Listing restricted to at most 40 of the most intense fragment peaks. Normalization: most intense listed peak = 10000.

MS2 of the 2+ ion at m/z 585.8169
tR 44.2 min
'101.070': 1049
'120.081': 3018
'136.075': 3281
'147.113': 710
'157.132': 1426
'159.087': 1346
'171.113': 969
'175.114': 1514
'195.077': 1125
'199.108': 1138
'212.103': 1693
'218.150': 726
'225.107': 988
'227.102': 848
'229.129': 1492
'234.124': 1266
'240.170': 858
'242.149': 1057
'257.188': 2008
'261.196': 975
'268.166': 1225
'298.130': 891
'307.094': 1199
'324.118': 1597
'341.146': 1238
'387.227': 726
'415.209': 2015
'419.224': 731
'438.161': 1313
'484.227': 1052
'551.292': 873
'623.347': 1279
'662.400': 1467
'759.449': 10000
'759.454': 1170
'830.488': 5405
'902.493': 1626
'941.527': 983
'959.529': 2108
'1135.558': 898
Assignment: NPEAPFQVIR
Match confidence: probable, 90%
Close rivals: none
PTMs: none; Theoretical neutral mass: 1169.6193 Da; Mass error: -0.1 ppm; Bond coverage: 4 of 9; Order not shown by the fragments: N1-P2, F6-R10
Matched peaks: Q immonium (101.070), F immonium (120.081), b2-NH3 (195.077), PE-CO internal (199.108), b2 (212.103), PE internal (227.102), b3-NH3 (324.118), b3 (341.146), y5 (662.400), y6 (759.449), y7 (830.488), y8-H2O (941.527), y8 (959.529)

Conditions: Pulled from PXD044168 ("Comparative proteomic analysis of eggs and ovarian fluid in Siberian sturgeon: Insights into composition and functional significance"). Material from Acipenser baerii was analysed. Peptides were produced with trypsin as the protease. For these measurements the instrument was Orbitrap Exploris 480.